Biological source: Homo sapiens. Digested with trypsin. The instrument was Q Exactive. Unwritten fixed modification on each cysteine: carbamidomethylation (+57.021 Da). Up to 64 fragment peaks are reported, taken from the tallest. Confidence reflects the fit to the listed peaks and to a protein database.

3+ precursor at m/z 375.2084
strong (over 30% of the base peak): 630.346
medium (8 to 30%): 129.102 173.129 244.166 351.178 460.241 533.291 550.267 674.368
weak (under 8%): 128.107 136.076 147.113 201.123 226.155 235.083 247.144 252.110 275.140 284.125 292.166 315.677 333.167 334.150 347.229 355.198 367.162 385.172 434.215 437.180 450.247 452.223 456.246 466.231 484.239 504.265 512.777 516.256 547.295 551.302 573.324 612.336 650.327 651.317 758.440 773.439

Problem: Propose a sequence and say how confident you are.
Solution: VNHVTLSQ(+0.98)PK, secure

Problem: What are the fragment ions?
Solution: {"y1-H2O": 129.102, "y1": 147.113, "y2-H2O": 226.155, "y2": 244.166, "b3-H2O": 333.167, "b3-NH3": 334.150, "b3": 351.178, "y3-H2O": 355.198, "b4": 450.247, "int NHVT": 452.223, "y4": 460.241, "y9-NH3(2+)": 504.265, "y9(2+)": 512.777, "y5": 573.324, "y6": 674.368, "y7": 773.439}

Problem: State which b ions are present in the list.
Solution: b3 and b4.

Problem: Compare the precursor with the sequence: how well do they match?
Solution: The m/z should be 375.2084 in theory, so the error is 0.0 ppm.

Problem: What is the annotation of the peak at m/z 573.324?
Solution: The ion at m/z 573.324 is y5, corresponding to the last 5 residues (LSQPK), charge 1+.